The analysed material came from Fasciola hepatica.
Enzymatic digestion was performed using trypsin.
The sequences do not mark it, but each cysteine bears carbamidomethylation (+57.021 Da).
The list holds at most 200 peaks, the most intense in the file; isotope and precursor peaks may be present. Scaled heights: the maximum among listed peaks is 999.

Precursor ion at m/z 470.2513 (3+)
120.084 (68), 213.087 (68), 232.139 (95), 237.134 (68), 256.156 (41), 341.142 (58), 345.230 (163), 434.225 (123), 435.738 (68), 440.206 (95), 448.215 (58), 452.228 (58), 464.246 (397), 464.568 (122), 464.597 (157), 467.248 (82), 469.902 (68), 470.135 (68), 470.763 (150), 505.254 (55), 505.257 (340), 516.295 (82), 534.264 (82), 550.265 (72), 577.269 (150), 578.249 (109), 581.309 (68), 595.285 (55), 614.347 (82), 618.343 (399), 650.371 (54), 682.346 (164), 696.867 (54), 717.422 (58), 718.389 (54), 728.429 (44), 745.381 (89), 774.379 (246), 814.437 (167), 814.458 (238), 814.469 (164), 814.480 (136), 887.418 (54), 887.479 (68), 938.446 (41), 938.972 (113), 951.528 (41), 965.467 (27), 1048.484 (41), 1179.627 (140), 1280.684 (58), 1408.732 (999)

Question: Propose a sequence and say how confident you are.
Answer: QTEVHPVLCLGR (confidence 99%)

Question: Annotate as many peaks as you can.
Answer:
y(2): 232.139
y(3): 345.230
y(4): 505.254
y(5): 618.343
y(6): 717.422
y(7): 814.458
y(8): 951.528
y(10): 1179.627
y(11): 1280.684
b(5): 595.285
y(10)-H2O++: 581.309
b(2)-NH3: 213.087
b(3)-H2O: 341.142
b(4)-H2O: 440.206
b(5)-H2O: 577.269
b(5)-NH3: 578.249
b(7)-NH3: 774.379
b(8)-NH3: 887.479
precursor-H2O+++: 464.246
precursor-NH3+++: 464.568
precursor: 1408.732
internal-VH: 237.134

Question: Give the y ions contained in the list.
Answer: y2, y3, y4, y5, y6, y7, y8, y10 and y11.

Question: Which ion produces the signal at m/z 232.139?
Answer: It is y(2) at m/z 232.139: the last 2 residues (GR), charge 1+.

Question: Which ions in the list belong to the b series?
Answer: b5.

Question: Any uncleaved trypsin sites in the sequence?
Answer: Missed cleavages: none.